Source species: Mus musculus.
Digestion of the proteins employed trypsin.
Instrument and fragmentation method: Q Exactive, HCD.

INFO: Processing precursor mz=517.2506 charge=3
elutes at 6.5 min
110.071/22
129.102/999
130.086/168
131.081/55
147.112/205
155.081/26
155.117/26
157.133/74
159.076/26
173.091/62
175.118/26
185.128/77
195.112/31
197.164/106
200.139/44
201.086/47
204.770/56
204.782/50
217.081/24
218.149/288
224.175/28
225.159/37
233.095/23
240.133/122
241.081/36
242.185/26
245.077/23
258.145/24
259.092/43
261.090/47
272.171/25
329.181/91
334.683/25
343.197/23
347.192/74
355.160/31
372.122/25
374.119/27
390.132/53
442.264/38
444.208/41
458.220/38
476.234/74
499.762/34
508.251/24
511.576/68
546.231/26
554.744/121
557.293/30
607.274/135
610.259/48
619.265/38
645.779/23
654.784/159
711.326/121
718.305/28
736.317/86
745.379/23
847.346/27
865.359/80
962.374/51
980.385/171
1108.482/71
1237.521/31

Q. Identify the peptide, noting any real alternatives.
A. KLAEKDEEMEQ[+0.9840]AK
Confidence: very high, 99%

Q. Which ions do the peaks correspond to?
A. 129.102 is y1-H2O, 218.149 is y2, 147.112 is y1, 980.385 is y8, 130.086 is y1-NH3, 654.784 is y11²⁺, 607.274 is y5, 240.133 is internal EK-H2O, 554.744 is y9²⁺, 711.326 is y12²⁺, 329.181 is y3-H2O, 736.317 is y6, 865.359 is y7, 185.128 is internal LA, 476.234 is y4, 157.133 is internal LA-CO, 347.192 is y3, 1108.482 is y9, 511.576 is precursor-NH3³⁺, 173.091 is internal AE-CO, 390.132 is internal EEM, 962.374 is y8-H2O, 610.259 is y10-H2O²⁺, 261.090 is internal EM, 201.086 is internal AE, 200.139 is y2-H2O, 259.092 is internal EE, 444.208 is internal AEKD, 442.264 is b4, 619.265 is y10²⁺, 458.220 is y4-H2O, 225.159 is b2-NH3, 241.081 is internal EE-H2O, 1237.521 is y10, 224.175 is b2-H2O, 718.305 is y6-H2O, 847.346 is y7-H2O, 374.119 is internal DEE, 546.231 is y9-NH3²⁺, 242.185 is b2, 372.122 is internal EEM-H2O, 334.683 is b6-NH3²⁺, 258.145 is internal EK, 217.081 is internal DE-CO, 645.779 is y11-H2O²⁺, 233.095 is internal EM-CO, 343.197 is b6²⁺, 245.077 is internal DE

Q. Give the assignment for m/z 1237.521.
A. At m/z 1237.521 the ion is y10, which denotes the last 10 residues (EKDEEMEQAK), charge 1+.

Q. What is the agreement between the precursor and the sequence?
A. Calculated m/z 517.2520 implies an error of -2.7 ppm.

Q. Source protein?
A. Myosin-6 (Myh6, Q02566), residues 1577 to 1589; number of other genes with the same peptide: 1.